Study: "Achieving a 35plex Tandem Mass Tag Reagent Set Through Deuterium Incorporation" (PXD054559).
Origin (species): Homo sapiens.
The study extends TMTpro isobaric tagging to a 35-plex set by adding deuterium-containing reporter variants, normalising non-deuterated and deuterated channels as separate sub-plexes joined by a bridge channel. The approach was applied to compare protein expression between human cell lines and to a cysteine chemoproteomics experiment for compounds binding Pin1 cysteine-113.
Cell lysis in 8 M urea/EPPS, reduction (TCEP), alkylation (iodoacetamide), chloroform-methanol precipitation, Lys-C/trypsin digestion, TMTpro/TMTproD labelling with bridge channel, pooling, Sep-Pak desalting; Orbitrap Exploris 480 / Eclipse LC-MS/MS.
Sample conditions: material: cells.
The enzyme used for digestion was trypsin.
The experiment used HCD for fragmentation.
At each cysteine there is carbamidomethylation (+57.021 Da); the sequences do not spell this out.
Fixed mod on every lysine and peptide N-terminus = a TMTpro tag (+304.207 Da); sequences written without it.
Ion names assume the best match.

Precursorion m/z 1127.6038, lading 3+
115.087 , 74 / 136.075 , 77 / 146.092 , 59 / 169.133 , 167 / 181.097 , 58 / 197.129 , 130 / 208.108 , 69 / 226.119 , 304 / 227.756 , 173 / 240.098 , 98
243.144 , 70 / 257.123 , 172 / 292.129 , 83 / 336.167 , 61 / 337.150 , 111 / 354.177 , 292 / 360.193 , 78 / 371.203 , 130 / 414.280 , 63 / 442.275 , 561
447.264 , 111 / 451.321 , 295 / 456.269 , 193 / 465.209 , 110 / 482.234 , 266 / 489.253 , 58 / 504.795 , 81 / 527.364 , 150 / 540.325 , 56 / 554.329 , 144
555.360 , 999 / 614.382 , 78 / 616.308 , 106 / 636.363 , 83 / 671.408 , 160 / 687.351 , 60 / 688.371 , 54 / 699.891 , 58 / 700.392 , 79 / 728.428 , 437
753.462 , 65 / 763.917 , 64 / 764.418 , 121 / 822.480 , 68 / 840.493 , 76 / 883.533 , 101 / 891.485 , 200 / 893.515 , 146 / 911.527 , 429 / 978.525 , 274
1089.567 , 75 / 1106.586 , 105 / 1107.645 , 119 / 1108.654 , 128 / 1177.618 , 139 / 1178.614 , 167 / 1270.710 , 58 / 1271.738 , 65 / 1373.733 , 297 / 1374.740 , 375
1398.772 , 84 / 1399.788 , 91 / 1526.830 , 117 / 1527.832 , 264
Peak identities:
imm Y 136.075
int PV-CO 169.133
int PV 197.129
int QP 226.119
int QQ 257.123
int YQ 292.129
int QQP 354.177
int PVY 360.193
a1 414.280
b1 442.275
b6-H2O(2+) 447.264
y1 451.321
b6(2+) 456.269
int QQPQ 482.234
b7(2+) 504.795
a2 527.364
b8(2+) 554.329
b2 555.360
y2 614.382
int PVYQQ 616.308
y3 671.408
b10(2+) 699.891
b10(2+)+i 700.392
y4 728.428
b4 753.462
b11(2+) 763.917
b5-H2O 822.480
b5 840.493
a6 883.533
y5 891.485
b6-H2O 893.515
b6 911.527
y6 978.525
y7-NH3 1089.567
y7 1106.586
b8 1107.645
b8+i 1108.654
y8 1177.618
y18-NH3(2+) 1178.614
b9 1270.710
y10 1373.733
y10+i 1374.740
b10 1398.772
b10+i 1399.788
b11 1526.830
Leading candidate: HIPTSAPVYQQPQQQPVAQSYGGYK - 99%
Molecular formula: C141[13C]14H236N36[15N]4O44 | Calculated mass: 3379.7810 Da | Intensity explained: 82% | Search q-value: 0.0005 | Specificity: one end was not made by the enzyme